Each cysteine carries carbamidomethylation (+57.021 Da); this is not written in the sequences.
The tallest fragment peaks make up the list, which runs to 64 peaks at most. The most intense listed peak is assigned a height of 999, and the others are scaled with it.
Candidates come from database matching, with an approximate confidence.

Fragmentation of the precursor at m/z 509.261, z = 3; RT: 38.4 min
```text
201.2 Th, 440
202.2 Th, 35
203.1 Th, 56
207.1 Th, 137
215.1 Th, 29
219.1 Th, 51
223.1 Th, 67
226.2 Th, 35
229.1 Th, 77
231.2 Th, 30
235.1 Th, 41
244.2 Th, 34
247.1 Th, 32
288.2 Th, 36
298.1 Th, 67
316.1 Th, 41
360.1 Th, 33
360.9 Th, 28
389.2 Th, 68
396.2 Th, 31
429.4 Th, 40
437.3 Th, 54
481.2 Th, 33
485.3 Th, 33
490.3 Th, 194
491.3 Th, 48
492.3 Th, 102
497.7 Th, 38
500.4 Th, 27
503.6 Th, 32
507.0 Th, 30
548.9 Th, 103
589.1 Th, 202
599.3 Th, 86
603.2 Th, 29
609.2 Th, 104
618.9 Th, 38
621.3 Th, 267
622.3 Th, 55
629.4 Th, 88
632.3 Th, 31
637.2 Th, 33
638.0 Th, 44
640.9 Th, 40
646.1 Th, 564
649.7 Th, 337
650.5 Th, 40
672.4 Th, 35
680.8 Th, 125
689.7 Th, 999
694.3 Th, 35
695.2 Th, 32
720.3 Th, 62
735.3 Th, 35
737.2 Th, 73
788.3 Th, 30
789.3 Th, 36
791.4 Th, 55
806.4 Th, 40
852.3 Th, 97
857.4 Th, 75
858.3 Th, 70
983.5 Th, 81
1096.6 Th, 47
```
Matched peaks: 288.2 y2, 389.2 y3, 490.3 y4, 621.3 y5, 720.3 y6, 791.4 y7, 396.2 y7 2+, 689.7 y13 2+, 247.1 b2, 735.3 b7, 806.4 b8, 680.8 y13-H2O 2+, 229.1 b2-H2O, 589.1 b6-NH3, 219.1 a2, 491.3 y4 M+1, 622.3 y5 M+1
Call: FVNSGTEAVMTTIR
Chance of being right: 0.99
PTMs: none | Monoisotopic mass: 1524.7606 Da | Backbone bonds with an ion: 8 of 13 | Precursor neutral mass: 1524.761 Da | Residues the ladder does not order: N3-E7, I13-R14

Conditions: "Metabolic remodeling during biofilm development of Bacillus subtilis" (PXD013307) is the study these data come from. The sample material stems from Bacillus subtilis subsp. subtilis NCIB 3610 = ATCC 6051 = DSM 10. Recorded for this sample: strain: NCIB 3610; material: pellicle biofilm cells; time: 28 h. Proteolysis: trypsin. Fragmentation: HCD. MS2 resolution: low (0.5 m/z tolerance).